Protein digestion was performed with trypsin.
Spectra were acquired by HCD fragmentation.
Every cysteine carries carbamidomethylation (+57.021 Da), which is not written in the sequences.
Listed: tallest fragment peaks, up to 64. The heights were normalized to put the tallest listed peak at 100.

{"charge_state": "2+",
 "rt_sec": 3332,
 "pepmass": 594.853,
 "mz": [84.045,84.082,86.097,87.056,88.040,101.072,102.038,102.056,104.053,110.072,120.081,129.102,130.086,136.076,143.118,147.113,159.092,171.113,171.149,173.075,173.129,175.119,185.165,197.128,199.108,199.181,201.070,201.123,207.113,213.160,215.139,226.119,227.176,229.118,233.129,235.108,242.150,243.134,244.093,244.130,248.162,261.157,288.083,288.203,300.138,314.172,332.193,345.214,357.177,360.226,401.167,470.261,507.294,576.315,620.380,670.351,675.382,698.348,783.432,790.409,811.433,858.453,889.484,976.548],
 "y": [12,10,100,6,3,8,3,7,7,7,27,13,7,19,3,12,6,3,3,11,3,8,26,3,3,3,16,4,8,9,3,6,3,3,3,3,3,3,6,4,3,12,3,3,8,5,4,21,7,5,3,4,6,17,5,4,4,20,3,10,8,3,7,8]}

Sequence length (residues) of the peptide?
It has 10 residues.

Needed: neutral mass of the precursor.
From (m/z − 1.00728) × 2 we get 1187.691 Da.

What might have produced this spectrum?
VLDQLLFVNK, very high, 99%

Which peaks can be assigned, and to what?
84.045 immonium Q-NH3, 84.082 immonium K-NH3, 86.097 immonium L/I, 87.056 immonium N, 88.040 immonium D, 101.072 immonium Q, 120.081 immonium F, 129.102 y1-H2O, 130.086 y1-NH3, 147.113 y1, 185.165 a2, 213.160 b2, 244.130 y2-NH3, 261.157 y2, 357.177 internal LDQ, 360.226 y3, 470.261 internal LDQL, 507.294 y4, 620.380 y5, 976.548 y8